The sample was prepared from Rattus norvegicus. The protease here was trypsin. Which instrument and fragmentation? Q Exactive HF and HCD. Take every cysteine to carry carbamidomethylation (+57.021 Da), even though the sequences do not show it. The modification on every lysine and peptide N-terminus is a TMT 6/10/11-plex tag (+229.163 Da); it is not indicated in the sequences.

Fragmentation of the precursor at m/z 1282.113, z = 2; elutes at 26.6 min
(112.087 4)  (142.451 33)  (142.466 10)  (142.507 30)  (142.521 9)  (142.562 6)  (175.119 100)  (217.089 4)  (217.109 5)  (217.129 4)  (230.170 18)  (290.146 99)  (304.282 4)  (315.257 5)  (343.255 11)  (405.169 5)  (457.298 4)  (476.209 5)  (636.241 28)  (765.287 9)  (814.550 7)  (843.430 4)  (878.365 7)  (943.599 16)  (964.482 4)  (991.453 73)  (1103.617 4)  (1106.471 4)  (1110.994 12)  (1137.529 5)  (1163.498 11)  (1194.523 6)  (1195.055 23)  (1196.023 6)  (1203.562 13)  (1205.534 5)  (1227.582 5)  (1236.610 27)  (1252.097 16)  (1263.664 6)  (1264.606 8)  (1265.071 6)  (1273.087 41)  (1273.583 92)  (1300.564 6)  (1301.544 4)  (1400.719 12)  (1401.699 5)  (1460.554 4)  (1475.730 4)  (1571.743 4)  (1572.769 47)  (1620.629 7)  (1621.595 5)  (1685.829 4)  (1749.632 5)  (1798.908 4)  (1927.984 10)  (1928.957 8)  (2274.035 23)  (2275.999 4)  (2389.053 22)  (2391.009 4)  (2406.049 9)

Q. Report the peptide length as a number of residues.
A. It contains 17 residues.

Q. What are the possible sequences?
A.
1. INKECCHGDLLECADDR, 0.99

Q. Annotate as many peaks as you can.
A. 175.12 (y1); 290.15 (y2); 405.17 (y3); 476.21 (y4); 636.24 (y5); 765.29 (y6); 878.37 (y7); 991.45 (y8); 1106.47 (y9); 1163.50 (y10); 1300.56 (y11); 1620.63 (y13); 1749.63 (y14); 1110.99 (y16²⁺); 343.26 (b1); 457.30 (b2); 814.55 (b3); 943.60 (b4); 1103.62 (b5); 1263.66 (b6); 1400.72 (b7); 1572.77 (b9); 1685.83 (b10); 843.43 (b10²⁺); 1798.91 (b11); 1927.98 (b12); 964.48 (b12²⁺); 2274.04 (b15); 1137.53 (b15²⁺); 2389.05 (b16); 1195.06 (b16²⁺); 315.26 (a1); 1273.09 (precursor-H2O²⁺); 1273.58 (precursor-NH3²⁺); 112.09 (imm(R-NH3)); 230.17 (whole tag)

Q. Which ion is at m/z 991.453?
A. For m/z 991.453, the assignment is y8: the last 8 residues (LLECADDR), charge 1+.

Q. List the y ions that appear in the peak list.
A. y1, y2, y3, y4, y5, y6, y7, y8, y9, y10, y11, y13, y14 and y16.

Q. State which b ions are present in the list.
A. b1, b2, b3, b4, b5, b6, b7, b9, b10, b11, b12, b15 and b16.

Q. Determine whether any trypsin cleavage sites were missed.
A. 1 altogether: after K3.